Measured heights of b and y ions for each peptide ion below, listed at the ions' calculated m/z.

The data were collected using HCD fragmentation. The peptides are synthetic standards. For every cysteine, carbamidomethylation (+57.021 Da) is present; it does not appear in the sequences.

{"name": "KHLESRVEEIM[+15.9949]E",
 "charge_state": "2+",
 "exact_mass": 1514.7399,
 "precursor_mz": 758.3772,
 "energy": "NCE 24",
 "ms2": {"148.060": [6, "y1"], "266.161": [135, "b2"], "295.096": [185, "y2"], "379.245": [56, "b3"], "408.180": [58, "y3"], "490.270": [12, "b8++"], "508.288": [40, "b4"], "537.222": [18, "y4"], "554.791": [40, "b9++"], "595.320": [5, "b5"], "611.333": [129, "b10++"], "625.800": [5, "y10++"], "666.265": [10, "y5"], "684.851": [324, "b11++"], "694.330": [999, "y11++"], "751.421": [17, "b6"], "765.333": [5, "y6"], "850.489": [16, "b7"], "921.435": [7, "y7"], "979.532": [35, "b8"], "1008.467": [43, "y8"], "1108.575": [39, "b9"], "1137.509": [64, "y9"], "1221.659": [48, "b10"], "1250.593": [90, "y10"], "1387.652": [3, "y11"]}}

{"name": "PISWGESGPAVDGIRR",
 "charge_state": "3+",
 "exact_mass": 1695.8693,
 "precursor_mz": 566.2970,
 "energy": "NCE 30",
 "ms2": {"175.119": [48, "y1"], "211.144": [181, "b2"], "251.166": [62, "y4++"], "298.176": [99, "b3"], "308.680": [6, "y5++"], "442.259": [16, "y8++"], "470.770": [28, "y9++"], "484.255": [10, "b4"], "501.326": [86, "y4"], "514.286": [97, "y10++"], "541.277": [6, "b5"], "578.807": [40, "y11++"], "607.318": [265, "y12++"], "616.353": [9, "y5"], "670.320": [8, "b6"], "700.357": [232, "y13++"], "743.873": [999, "y14++"], "800.416": [172, "y15++"]}}

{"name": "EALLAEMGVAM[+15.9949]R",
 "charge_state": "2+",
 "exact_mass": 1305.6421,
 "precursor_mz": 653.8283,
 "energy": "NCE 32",
 "ms2": {"175.119": [432, "y1"], "201.087": [729, "b2"], "314.171": [660, "b3"], "322.154": [38, "y2"], "393.191": [139, "y3"], "427.255": [105, "b4"], "492.260": [39, "y4"], "498.292": [40, "b5"], "549.281": [473, "y5"], "627.335": [63, "b6"], "680.322": [442, "y6"], "809.364": [529, "y7"], "880.402": [999, "y8"], "993.486": [412, "y9"], "1106.570": [85, "y10"]}}

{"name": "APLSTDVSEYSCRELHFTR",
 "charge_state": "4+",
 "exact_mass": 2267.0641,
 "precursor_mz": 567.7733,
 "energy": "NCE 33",
 "ms2": {"169.097": [348, "b2"], "175.119": [107, "y1"], "276.167": [29, "y2"], "280.651": [46, "y4++"], "282.181": [69, "b3"], "337.193": [64, "y5++"], "369.213": [41, "b4"], "423.235": [123, "y3"], "456.887": [115, "y10+++"], "470.261": [26, "b5"], "499.902": [22, "y11+++"], "528.912": [92, "y12+++"], "559.780": [81, "y8++"], "560.294": [133, "y4"], "561.935": [91, "y13+++"], "585.288": [118, "b6"], "600.277": [51, "y14+++"], "603.296": [321, "y9++"], "633.960": [57, "y15+++"], "662.971": [143, "y16+++"], "673.378": [49, "y5"], "684.356": [45, "b7"], "684.828": [551, "y10++"], "700.665": [34, "y17+++"], "733.016": [27, "y18+++"], "749.349": [377, "y11++"], "792.865": [999, "y12++"], "802.421": [55, "y6"], "842.399": [317, "y13++"], "899.912": [439, "y14++"], "900.431": [444, "b9"], "950.436": [195, "y15++"], "993.952": [246, "y16++"], "1050.494": [32, "y17++"]}}

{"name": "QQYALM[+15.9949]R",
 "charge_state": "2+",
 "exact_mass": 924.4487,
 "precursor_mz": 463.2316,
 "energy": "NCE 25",
 "ms2": {"175.119": [131, "y1"], "253.641": [8, "y4++"], "257.124": [164, "b2"], "322.154": [378, "y2"], "335.173": [316, "y5++"], "399.202": [11, "y6++"], "420.188": [11, "b3"], "435.238": [639, "y3"], "491.225": [6, "b4"], "506.276": [737, "y4"], "669.339": [999, "y5"], "797.397": [49, "y6"]}}